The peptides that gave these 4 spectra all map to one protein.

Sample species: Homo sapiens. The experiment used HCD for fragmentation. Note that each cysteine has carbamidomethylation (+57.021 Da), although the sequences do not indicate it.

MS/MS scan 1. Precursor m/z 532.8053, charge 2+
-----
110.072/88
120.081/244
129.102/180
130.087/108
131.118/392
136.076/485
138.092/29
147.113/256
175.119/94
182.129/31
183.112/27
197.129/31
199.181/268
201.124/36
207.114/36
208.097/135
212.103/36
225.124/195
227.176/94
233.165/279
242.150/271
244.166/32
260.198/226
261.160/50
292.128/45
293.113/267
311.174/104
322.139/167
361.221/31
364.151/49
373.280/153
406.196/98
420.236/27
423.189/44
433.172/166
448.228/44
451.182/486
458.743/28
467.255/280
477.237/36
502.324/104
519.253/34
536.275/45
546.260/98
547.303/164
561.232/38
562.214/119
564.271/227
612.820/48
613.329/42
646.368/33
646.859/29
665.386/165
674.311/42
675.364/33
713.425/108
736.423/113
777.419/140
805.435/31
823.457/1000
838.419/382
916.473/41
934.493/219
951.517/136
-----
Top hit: IQSAYEIIK [near certain, 99%]
Peak assignments:
-----
110.072/88 = n/a
120.081/244 = n/a
129.102/180 = y1-H2O
130.087/108 = y1-NH3
131.118/392 = n/a
136.076/485 = imm. Y
138.092/29 = n/a
147.113/256 = y1
175.119/94 = n/a
182.129/31 = n/a
183.112/27 = n/a
197.129/31 = n/a
199.181/268 = int(II-CO)
201.124/36 = n/a
207.114/36 = n/a
208.097/135 = n/a
212.103/36 = n/a
225.124/195 = b2-NH3
227.176/94 = int(II)
233.165/279 = n/a
242.150/271 = b2
244.166/32 = n/a
260.198/226 = y2
261.160/50 = n/a
292.128/45 = n/a
293.113/267 = int(YE)
311.174/104 = b3-H2O
322.139/167 = int(SAY)
361.221/31 = n/a
364.151/49 = int(AYE)
373.280/153 = y3
406.196/98 = int(YEI)
420.236/27 = n/a
423.189/44 = n/a
433.172/166 = n/a
448.228/44 = n/a
451.182/486 = int(SAYE)
458.743/28 = n/a
467.255/280 = y8-H2O^2+
477.237/36 = int(AYEI)
502.324/104 = y4
519.253/34 = n/a
536.275/45 = n/a
546.260/98 = b5-NH3
547.303/164 = n/a
561.232/38 = n/a
562.214/119 = n/a
564.271/227 = n/a
612.820/48 = n/a
613.329/42 = n/a
646.368/33 = n/a
646.859/29 = n/a
665.386/165 = y5
674.311/42 = b6-H2O
675.364/33 = n/a
713.425/108 = n/a
736.423/113 = y6
777.419/140 = n/a
805.435/31 = n/a
823.457/1000 = y7
838.419/382 = n/a
916.473/41 = n/a
934.493/219 = y8-NH3
951.517/136 = y8
-----

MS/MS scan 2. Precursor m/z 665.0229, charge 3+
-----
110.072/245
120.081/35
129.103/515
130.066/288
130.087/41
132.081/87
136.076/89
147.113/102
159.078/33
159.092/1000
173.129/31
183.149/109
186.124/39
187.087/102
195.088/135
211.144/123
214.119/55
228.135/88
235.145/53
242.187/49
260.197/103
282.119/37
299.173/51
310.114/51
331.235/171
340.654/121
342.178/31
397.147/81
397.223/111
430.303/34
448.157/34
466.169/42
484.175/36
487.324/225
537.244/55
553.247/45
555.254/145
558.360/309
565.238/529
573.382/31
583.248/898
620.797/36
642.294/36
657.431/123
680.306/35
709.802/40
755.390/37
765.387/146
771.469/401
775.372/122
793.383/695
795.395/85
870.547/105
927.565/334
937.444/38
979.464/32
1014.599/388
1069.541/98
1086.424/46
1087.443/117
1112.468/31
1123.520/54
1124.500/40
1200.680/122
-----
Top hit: HGDSSVPLWSGVNVAGVALK [near certain, 99%]
Peak assignments:
-----
110.072/245 = imm. H
120.081/35 = n/a
129.103/515 = y1-H2O
130.066/288 = n/a
130.087/41 = y1-NH3
132.081/87 = n/a
136.076/89 = n/a
147.113/102 = y1
159.078/33 = n/a
159.092/1000 = imm. W
173.129/31 = n/a
183.149/109 = int(PL-CO)
186.124/39 = int(VN-CO)
187.087/102 = n/a
195.088/135 = b2
211.144/123 = int(PL)
214.119/55 = int(VN)
228.135/88 = int(VAG)
235.145/53 = n/a
242.187/49 = y2-H2O
260.197/103 = y2
282.119/37 = a3
299.173/51 = int(AGVA)
310.114/51 = b3
331.235/171 = y3
340.654/121 = b7^2+
342.178/31 = int(NVAG)
397.147/81 = b4
397.223/111 = int(PLW)
430.303/34 = y4
448.157/34 = n/a
466.169/42 = b5-H2O
484.175/36 = b5
487.324/225 = y5
537.244/55 = n/a
553.247/45 = n/a
555.254/145 = a6
558.360/309 = y6
565.238/529 = b6-H2O
573.382/31 = n/a
583.248/898 = b6
620.797/36 = n/a
642.294/36 = n/a
657.431/123 = y7
680.306/35 = b7
709.802/40 = n/a
755.390/37 = n/a
765.387/146 = a8
771.469/401 = y8
775.372/122 = b8-H2O
793.383/695 = b8
795.395/85 = n/a
870.547/105 = y9
927.565/334 = y10
937.444/38 = n/a
979.464/32 = b9
1014.599/388 = y11
1069.541/98 = n/a
1086.424/46 = n/a
1087.443/117 = n/a
1112.468/31 = n/a
1123.520/54 = b11
1124.500/40 = n/a
1200.680/122 = y12
-----

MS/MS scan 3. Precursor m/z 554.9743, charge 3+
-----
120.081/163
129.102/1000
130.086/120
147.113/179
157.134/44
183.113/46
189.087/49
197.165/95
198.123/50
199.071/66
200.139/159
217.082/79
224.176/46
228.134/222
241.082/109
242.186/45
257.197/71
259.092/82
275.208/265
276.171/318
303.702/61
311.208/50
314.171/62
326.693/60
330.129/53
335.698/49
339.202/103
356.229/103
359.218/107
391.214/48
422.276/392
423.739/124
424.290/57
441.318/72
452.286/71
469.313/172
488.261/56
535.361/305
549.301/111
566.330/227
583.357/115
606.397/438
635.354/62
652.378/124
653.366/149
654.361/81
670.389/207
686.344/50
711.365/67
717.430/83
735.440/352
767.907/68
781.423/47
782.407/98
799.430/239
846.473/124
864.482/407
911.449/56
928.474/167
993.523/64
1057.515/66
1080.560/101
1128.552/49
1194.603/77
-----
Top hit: KINLNSEEEALFKK [near certain, 99%]
Peak assignments:
-----
120.081/163 = imm. F
129.102/1000 = y1-H2O
130.086/120 = y1-NH3
147.113/179 = y1
157.134/44 = n/a
183.113/46 = n/a
189.087/49 = int(SE-CO)
197.165/95 = n/a
198.123/50 = n/a
199.071/66 = int(SE-H2O)
200.139/159 = int(IN-CO)
217.082/79 = int(SE)
224.176/46 = b2-H2O
228.134/222 = int(IN)
241.082/109 = int(EE-H2O)
242.186/45 = b2
257.197/71 = y2-H2O
259.092/82 = int(EE)
275.208/265 = y2
276.171/318 = int(FK)
303.702/61 = y5^2+
311.208/50 = n/a
314.171/62 = int(EAL)
326.693/60 = b6-H2O^2+
330.129/53 = int(EEA)
335.698/49 = b6^2+
339.202/103 = b3-NH3
356.229/103 = b3
359.218/107 = y6-H2O^2+
391.214/48 = b7-H2O^2+
422.276/392 = y3
423.739/124 = y7-H2O^2+
424.290/57 = n/a
441.318/72 = a4
452.286/71 = b4-NH3
469.313/172 = b4
488.261/56 = y8-H2O^2+
535.361/305 = y4
549.301/111 = prec-NH3^3+
566.330/227 = b5-NH3
583.357/115 = b5
606.397/438 = y5
635.354/62 = n/a
652.378/124 = b6-H2O
653.366/149 = b6-NH3
654.361/81 = n/a
670.389/207 = b6
686.344/50 = b12-NH3^2+
711.365/67 = y12^2+
717.430/83 = y6-H2O
735.440/352 = y6
767.907/68 = y13^2+
781.423/47 = b7-H2O
782.407/98 = b7-NH3
799.430/239 = b7
846.473/124 = y7-H2O
864.482/407 = y7
911.449/56 = b8-NH3
928.474/167 = b8
993.523/64 = y8
1057.515/66 = b9
1080.560/101 = y9
1128.552/49 = b10
1194.603/77 = y10
-----

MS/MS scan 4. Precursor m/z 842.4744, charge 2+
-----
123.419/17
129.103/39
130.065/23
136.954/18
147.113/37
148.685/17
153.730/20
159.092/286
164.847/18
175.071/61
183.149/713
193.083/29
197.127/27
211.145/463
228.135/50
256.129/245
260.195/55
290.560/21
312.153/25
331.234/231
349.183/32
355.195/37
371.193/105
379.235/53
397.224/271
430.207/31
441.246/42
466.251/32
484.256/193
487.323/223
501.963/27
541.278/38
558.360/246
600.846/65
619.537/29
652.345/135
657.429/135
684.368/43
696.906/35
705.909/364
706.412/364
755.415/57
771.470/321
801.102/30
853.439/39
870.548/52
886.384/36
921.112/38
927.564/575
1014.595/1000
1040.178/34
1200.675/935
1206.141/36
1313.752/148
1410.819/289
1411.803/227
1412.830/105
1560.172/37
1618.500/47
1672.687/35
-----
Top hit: SSVPLWSGVNVAGVALK [near certain, 99%]
Peak assignments:
-----
123.419/17 = n/a
129.103/39 = y1-H2O
130.065/23 = n/a
136.954/18 = n/a
147.113/37 = y1
148.685/17 = n/a
153.730/20 = n/a
159.092/286 = imm. W
164.847/18 = n/a
175.071/61 = b2
183.149/713 = int(PL-CO)
193.083/29 = n/a
197.127/27 = int(VP)
211.145/463 = int(PL)
228.135/50 = int(VAG)
256.129/245 = b3-H2O
260.195/55 = y2
290.560/21 = n/a
312.153/25 = n/a
331.234/231 = y3
349.183/32 = n/a
355.195/37 = n/a
371.193/105 = b4
379.235/53 = n/a
397.224/271 = int(PLW)
430.207/31 = int(WSGV)
441.246/42 = n/a
466.251/32 = n/a
484.256/193 = int(PLWS)
487.323/223 = y5
501.963/27 = n/a
541.278/38 = int(PLWSG)
558.360/246 = y6
600.846/65 = y12^2+
619.537/29 = n/a
652.345/135 = b6-H2O
657.429/135 = y7
684.368/43 = n/a
696.906/35 = y14-H2O^2+
705.909/364 = y14^2+
706.412/364 = y14^2+ 13C
755.415/57 = n/a
771.470/321 = y8
801.102/30 = n/a
853.439/39 = n/a
870.548/52 = y9
886.384/36 = n/a
921.112/38 = n/a
927.564/575 = y10
1014.595/1000 = y11
1040.178/34 = n/a
1200.675/935 = y12
1206.141/36 = n/a
1313.752/148 = y13
1410.819/289 = y14
1411.803/227 = n/a
1412.830/105 = n/a
1560.172/37 = n/a
1618.500/47 = n/a
1672.687/35 = n/a
-----

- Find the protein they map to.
  L-lactate dehydrogenase C chain (LDHC, P07864).

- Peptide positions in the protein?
  HGDSSVPLWSGVNVAGVALK (193-212), SSVPLWSGVNVAGVALK (196-212), IQSAYEIIK (235-243), KINLNSEEEALFKK (305-318).

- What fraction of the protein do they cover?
  They account for 43 of the protein's 332 residues (13%).